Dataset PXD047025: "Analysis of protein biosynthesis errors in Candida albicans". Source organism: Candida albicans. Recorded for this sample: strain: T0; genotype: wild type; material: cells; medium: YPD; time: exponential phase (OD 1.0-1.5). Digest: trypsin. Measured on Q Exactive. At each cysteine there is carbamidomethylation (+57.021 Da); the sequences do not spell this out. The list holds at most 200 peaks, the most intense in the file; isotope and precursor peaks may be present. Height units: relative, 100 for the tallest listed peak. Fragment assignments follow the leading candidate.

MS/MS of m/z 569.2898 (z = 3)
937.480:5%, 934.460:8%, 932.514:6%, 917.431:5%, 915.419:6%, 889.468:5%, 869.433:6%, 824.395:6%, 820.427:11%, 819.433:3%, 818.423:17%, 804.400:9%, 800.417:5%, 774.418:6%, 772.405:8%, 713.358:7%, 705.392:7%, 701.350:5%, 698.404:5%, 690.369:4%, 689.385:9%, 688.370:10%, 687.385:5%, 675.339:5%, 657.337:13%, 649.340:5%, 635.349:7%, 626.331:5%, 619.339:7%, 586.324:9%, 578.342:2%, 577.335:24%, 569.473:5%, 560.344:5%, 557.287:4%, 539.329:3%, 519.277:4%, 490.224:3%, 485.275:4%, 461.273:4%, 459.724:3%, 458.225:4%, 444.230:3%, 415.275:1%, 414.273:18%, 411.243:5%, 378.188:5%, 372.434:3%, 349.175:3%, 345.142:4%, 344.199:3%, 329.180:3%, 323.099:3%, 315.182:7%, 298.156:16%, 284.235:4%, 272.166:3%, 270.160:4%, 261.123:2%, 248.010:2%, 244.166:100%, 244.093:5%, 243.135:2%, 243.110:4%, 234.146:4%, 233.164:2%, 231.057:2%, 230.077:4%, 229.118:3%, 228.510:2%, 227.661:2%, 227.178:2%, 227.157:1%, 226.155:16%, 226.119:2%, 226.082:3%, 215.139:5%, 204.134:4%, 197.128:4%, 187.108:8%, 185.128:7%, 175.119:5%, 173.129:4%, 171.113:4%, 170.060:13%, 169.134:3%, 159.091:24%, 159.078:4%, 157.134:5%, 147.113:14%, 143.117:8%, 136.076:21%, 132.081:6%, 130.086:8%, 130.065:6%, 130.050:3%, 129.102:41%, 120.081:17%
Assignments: y1 +K 147.113 | y2 +P 244.166 | y4 +GI 414.273 | y5 +Y 577.335 | y6 +Q 705.392 | y8 +DN 934.460 | b2 +WK 315.182 | b7 772.405 | y1-18 129.102 | y1-17 130.086 | y2-18 226.155 | y6-17 688.370 | y8-17 917.431 | b2-17 298.156 | b3-17 411.243 | b6-17 626.331 | b7-17(2+) 378.188 | int GI-28 143.117 | int TG 159.078 | int GI 171.113 | int LT-18 197.128 | int LT 215.139 | int GGE-18 226.082 | int DN 230.077 | int NQ 243.110 | int GGE 244.093 | int LTGG 329.180 | int TGGE 345.142 | imm. Y 136.076 | imm. W 159.091 | y2-18+i 227.157 | y4+i 415.275 | y5+i 578.342
Best match: WKLTGGEDNQYGIPK
Match confidence: very high
PTMs: none; Chemical formula: C77H116N20O24; Theoretical neutral mass: 1704.8471 Da; Mass error: +0.3 ppm; Share of listed intensity explained: 54%; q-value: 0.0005; Protein match: Small ribosomal subunit protein RACK1 (ASC1, P83774); Residues: 45-59; Taxon: Candida albicans; Neutral mass: 1704.848 Da